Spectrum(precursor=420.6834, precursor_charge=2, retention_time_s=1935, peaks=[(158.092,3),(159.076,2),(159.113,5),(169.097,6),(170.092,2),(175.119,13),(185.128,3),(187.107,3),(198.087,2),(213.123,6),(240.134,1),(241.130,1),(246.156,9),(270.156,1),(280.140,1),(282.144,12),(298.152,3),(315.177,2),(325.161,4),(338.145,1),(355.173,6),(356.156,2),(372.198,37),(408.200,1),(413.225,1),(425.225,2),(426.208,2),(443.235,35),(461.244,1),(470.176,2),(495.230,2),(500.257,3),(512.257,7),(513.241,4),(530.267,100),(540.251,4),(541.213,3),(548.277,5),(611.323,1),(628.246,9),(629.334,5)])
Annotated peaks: {"175.12": "y1 +R", "246.16": "y2 +A", "470.18": "y4 +GS(+79.97)", "541.21": "y5 +A", "628.25": "y6 +S", "213.12": "b2 +(+42.01)-AV", "158.09": "y1-NH3", "315.18": "y3-H3PO4", "372.20": "y4-H3PO4", "443.24": "y5-H3PO4", "530.27": "y6-H3PO4", "629.33": "y7-H3PO4", "282.14": "b3-H2O", "185.13": "a2", "159.08": "internal SA", "159.11": "internal VS-CO", "169.10": "internal VS-H2O", "187.11": "internal VS"}
Possible peptides:
1. (+42.01)-AVSAGS(+79.97)AR | firm, 99%
Mods: acetylation on the N-terminus and phosphorylation on S6
Molecular formula: C30H54N11O15P
Precursor error: -1.9 ppm
Bonds covered: 5 of 7
Taxon: Homo sapiens
Precursor neutral mass: 839.352 Da
Order not fixed by the main ion series: A1-V2, G5-S6

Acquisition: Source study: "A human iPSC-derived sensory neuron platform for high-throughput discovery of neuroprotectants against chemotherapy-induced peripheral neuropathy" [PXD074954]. Sample organism: Homo sapiens. Recorded for this sample: run type: fraction series; extract: Fe-NTA phosphopeptide enrichment; fraction: 1. Protease: trypsin. Mass spectrometer Orbitrap Ascend, fragmentation HCD.